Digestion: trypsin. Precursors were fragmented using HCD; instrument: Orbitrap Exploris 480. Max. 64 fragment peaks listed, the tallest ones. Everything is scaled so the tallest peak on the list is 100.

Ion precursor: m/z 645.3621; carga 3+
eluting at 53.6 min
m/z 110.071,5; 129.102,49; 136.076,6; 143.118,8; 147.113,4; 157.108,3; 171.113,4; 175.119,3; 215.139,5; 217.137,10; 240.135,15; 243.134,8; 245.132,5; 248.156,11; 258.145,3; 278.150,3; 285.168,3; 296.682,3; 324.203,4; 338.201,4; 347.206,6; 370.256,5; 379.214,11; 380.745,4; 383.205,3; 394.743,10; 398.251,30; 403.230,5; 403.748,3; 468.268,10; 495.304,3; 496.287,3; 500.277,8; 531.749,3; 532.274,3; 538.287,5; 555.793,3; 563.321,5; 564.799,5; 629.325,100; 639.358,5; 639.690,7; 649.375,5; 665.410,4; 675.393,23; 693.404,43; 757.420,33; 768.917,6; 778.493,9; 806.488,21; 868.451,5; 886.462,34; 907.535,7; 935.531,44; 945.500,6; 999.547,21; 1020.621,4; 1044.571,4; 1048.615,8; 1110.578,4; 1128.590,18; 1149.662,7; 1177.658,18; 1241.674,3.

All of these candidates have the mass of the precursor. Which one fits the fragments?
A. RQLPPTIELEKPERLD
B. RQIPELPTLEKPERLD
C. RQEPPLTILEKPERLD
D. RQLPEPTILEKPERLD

Option A. For the b and y ions, the match counts are 25 for A, 17 for B, 13 for C and 17 for D.

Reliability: 99%
Fragment annotation: 629.33 = y5, 935.53 = b8, 693.40 = b6, 886.46 = y7, 757.42 = y6, 398.25 = b3, 675.39 = b6-H2O, 999.55 = y8, 806.49 = b7, 1177.66 = b10, 1128.59 = y9, 240.14 = int EK-H2O, 248.16 = b4++, 379.21 = y6++, 394.74 = b7-H2O++, 468.27 = b8++, 778.49 = a7, 1048.62 = b9, 500.28 = y8++, 243.13 = int IE, 907.54 = a8, 1149.66 = a10, 639.69 = p-NH3+++, 768.92 = y13++, 347.21 = b6++, 215.14 = int TI, 564.80 = y9++, 370.26 = a3, 403.23 = y3, 868.45 = y7-H2O, 538.29 = int PPTIE, 639.36 = p-H2O+++, 665.41 = a6, 1110.58 = y9-H2O, 1020.62 = a9, 338.20 = b6-H2O++, 1241.67 = y10, 383.21 = int PER, 296.68 = b5++, 495.30 = b4, 258.15 = int EK, 403.75 = b7++, 555.79 = y9-H2O++, 532.27 = y4, 496.29 = int PERL, 285.17 = b2